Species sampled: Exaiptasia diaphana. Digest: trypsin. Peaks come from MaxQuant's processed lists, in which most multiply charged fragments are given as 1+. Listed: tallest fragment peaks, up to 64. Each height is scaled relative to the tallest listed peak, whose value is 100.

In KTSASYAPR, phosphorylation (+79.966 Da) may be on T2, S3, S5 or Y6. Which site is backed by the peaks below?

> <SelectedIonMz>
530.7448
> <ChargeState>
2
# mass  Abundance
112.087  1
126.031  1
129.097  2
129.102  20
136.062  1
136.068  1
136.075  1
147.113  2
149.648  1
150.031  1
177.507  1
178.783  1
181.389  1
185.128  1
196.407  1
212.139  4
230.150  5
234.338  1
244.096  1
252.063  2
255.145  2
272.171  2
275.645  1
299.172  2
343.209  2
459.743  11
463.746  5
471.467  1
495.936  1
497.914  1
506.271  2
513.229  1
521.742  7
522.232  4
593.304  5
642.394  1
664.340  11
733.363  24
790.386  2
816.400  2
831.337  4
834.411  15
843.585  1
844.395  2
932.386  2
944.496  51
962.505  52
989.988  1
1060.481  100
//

KTS[+79.9663]ASYAPR, modified at S3. The observation of b2 at 230.150 and y7 at 831.337 is consistent with S3 and inconsistent with T2. Take y5 at 593.304 and y6 at 664.340: this evidence fits S3 and not S5. A fit to y4 at 506.271, y5 at 593.304 and y6 at 664.340 is obtained with S3 and not with Y6.

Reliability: 99%
Annotation: 112.087 imm(R-17), 136.075 imm(Y), 212.139 b2-18, 230.150 b2, 255.145 y2-17, 272.171 y2, 299.172 b3-98, 343.209 y3, 506.271 y4, 521.742 precursor-18^2, 522.232 precursor-17^2, 593.304 y5, 664.340 y6, 733.363 y7-98, 831.337 y7, 834.411 y8-98, 932.386 y8, 1060.481 precursor